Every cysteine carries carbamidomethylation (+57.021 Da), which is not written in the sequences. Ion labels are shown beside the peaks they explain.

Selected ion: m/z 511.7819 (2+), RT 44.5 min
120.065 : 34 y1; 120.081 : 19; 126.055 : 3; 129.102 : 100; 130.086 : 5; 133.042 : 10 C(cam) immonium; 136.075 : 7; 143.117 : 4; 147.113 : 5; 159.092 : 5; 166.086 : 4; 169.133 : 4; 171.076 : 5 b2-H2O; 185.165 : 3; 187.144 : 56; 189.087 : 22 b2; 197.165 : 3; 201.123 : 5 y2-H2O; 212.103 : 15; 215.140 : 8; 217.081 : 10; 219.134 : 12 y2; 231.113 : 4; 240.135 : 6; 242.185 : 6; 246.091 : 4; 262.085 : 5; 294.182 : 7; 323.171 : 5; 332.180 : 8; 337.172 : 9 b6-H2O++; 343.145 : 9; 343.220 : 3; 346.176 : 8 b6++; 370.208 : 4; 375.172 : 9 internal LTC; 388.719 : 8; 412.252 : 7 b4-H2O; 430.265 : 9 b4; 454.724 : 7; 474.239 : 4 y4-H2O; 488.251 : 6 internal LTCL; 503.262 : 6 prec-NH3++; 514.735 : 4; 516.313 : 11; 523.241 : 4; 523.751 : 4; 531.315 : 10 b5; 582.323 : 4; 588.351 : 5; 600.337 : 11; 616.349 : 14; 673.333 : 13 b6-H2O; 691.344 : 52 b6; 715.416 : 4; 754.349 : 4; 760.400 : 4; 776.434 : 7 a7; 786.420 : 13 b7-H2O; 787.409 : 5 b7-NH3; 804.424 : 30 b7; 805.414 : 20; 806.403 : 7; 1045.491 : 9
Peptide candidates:
  STKLTCLVT 99%
Modified residues: only the fixed ones
Chemical formula: C43H79N11O15S
Error: +1.4 ppm
Intensity explained: 39%
Bond coverage: 6 of 8
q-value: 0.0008
Specificity: one end was not made by the enzyme
Order not fixed by the main ion series: S1-T2, K3-L4

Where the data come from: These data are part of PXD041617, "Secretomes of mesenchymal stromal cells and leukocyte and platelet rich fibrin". Derived from Homo sapiens. Protease for the digest: trypsin. Precursors were fragmented using HCD; instrument: LTQ Orbitrap Elite.